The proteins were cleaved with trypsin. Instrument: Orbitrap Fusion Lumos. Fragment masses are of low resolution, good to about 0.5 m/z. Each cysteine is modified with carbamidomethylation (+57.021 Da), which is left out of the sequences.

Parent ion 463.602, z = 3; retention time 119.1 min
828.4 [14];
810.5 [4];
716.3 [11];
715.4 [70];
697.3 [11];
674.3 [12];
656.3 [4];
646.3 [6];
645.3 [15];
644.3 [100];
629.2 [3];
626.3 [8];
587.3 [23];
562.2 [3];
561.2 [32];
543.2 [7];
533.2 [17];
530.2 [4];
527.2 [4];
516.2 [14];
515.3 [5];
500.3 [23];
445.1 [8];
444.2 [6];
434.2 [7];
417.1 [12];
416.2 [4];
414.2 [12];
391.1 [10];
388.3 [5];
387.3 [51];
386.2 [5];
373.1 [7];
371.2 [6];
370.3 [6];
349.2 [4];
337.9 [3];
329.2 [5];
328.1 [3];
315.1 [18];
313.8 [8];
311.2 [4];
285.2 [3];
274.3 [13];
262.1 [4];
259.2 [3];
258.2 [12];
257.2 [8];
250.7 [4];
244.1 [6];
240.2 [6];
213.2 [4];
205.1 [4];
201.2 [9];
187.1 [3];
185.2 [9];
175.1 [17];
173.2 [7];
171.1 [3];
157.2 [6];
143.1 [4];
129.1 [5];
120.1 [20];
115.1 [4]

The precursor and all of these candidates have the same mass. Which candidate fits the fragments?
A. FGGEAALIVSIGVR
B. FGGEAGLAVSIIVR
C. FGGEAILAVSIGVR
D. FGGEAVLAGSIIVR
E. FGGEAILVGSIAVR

D fits best.

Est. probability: 0.99
Marked peaks: 175.1 [y1 +R] | 274.3 [y2 +V] | 387.3 [y3 +I] | 500.3 [y4 +I] | 250.7 [y4 2+] | 587.3 [y5 +S] | 644.3 [y6 +G] | 715.4 [y7 +A] | 828.4 [y8 +L] | 205.1 [b2 +FG] | 262.1 [b3 +G] | 391.1 [b4 +E] | 561.2 [b6 +AV] | 674.3 [b7 +L] | 445.1 [b10 2+ +AGS] | 257.2 [y2-NH3] | 626.3 [y6-H2O] | 697.3 [y7-H2O] | 810.5 [y8-H2O] | 244.1 [b3-H2O] | 444.2 [b5-H2O] | 543.2 [b6-H2O] | 656.3 [b7-H2O] | 533.2 [a6] | 120.1 [F immonium] | 388.3 [y3 iso1] | 562.2 [b6 iso1] | 645.3 [y6 iso1] | 716.3 [y7 iso1]